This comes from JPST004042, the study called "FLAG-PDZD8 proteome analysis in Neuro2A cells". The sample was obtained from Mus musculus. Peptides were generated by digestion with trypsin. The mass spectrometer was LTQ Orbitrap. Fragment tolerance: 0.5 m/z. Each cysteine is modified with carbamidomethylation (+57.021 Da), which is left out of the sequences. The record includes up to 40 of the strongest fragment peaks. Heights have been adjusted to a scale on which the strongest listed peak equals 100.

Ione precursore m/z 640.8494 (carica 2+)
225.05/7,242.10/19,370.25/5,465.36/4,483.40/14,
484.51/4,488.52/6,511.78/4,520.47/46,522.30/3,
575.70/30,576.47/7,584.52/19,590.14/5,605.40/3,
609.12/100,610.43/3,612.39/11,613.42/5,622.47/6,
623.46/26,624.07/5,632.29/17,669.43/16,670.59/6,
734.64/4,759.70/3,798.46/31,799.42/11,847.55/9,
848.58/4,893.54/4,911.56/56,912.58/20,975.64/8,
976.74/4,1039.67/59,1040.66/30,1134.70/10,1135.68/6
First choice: IQKLEFM[Oxidation]LDK [secure, 99%]
Chemical formula: C58H97N13O17S
Error: -0.3 ppm
Measured neutral mass: 1279.684 Da
Order taken from the database: M7-D9
What each peak is: y4+ at 522.30; y5+ at 669.43; y6+ at 798.46; y7+ at 911.56; y8+ at 1039.67; y8++ at 520.47; y9++ at 584.52; b2+ at 242.10; b3+ at 370.25; b4+ at 483.40; b5+ at 612.39; b6+ at 759.70; b9+ at 1134.70; y7-H2O+ at 893.54; b4-H2O+ at 465.36; b4+ isotope at 484.51; b5+ isotope at 613.42; y5+ isotope at 670.59; y6+ isotope at 799.42; y7+ isotope at 912.58; y8+ isotope at 1040.66; b9+ isotope at 1135.68